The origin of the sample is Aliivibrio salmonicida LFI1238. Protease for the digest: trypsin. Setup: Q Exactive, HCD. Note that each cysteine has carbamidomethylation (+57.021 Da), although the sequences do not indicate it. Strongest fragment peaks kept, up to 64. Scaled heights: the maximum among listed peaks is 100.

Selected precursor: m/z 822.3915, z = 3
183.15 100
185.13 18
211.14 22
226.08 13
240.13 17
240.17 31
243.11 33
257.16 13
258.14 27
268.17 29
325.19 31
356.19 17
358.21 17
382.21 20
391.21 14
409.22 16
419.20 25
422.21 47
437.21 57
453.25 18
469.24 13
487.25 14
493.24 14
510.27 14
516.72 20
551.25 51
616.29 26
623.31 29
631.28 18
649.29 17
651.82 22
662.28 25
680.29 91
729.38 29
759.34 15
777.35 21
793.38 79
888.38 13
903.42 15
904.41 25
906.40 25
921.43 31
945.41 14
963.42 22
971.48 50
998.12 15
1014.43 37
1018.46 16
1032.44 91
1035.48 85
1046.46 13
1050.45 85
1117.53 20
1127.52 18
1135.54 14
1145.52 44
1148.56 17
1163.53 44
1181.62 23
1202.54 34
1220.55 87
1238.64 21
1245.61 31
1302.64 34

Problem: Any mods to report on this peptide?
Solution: Yes, the peptide has oxidation on M20.

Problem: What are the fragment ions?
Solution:
m/z 183.15: PI-CO internal
m/z 1032.44: b(10)-H2O
m/z 680.29: y(5)
m/z 1220.55: b(12)
m/z 1035.48: y(8)
m/z 1050.45: b(10)
m/z 793.38: y(6)
m/z 437.21: b(4)
m/z 551.25: y(4)
m/z 971.48: y(8)-CH4SO
m/z 422.21: y(3)
m/z 1163.53: b(11)
m/z 1145.52: b(11)-H2O
m/z 1202.54: b(12)-H2O
m/z 1302.64: y(11)
m/z 243.11: NQ internal
m/z 921.43: y(7)
m/z 1245.61: y(10)
m/z 325.19: PIN internal
m/z 623.31: y(10)²⁺
m/z 729.38: y(6)-CH4SO
m/z 268.17: IGP internal
m/z 258.14: y(2)-NH3
m/z 616.29: y(5)-CH4SO
m/z 904.41: y(7)-NH3
m/z 906.40: b(8)
m/z 419.20: b(4)-H2O
m/z 662.28: y(5)-H2O
m/z 1181.62: y(10)-CH4SO
m/z 963.42: b(9)
m/z 651.82: y(11)²⁺
m/z 211.14: PI internal
m/z 777.35: b(7)
m/z 1238.64: y(11)-CH4SO
m/z 516.72: b(10)-H2O²⁺
m/z 382.21: GPIN internal
m/z 631.28: b(6)-H2O
m/z 453.25: PINQ internal
m/z 356.19: INQ internal
m/z 358.21: y(3)-CH4SO
m/z 649.29: b(6)
m/z 1148.56: y(9)
m/z 409.22: a(4)
m/z 1018.46: y(8)-NH3
m/z 759.34: b(7)-H2O
m/z 903.42: y(7)-H2O
m/z 945.41: b(9)-H2O
m/z 487.25: y(4)-CH4SO
m/z 1135.54: a(11)
m/z 888.38: b(8)-H2O
m/z 257.16: y(2)-H2O

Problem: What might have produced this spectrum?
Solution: EGIHPDQEGSIGPINQIEEM[Oxidation]QK
Assignment confidence: near certain, 99%

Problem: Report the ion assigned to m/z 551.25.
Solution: It is y(4) at m/z 551.25: the last 4 residues (EMQK), charge 1+.

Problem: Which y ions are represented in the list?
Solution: y3, y4, y5, y6, y7, y8, y9, y10 and y11.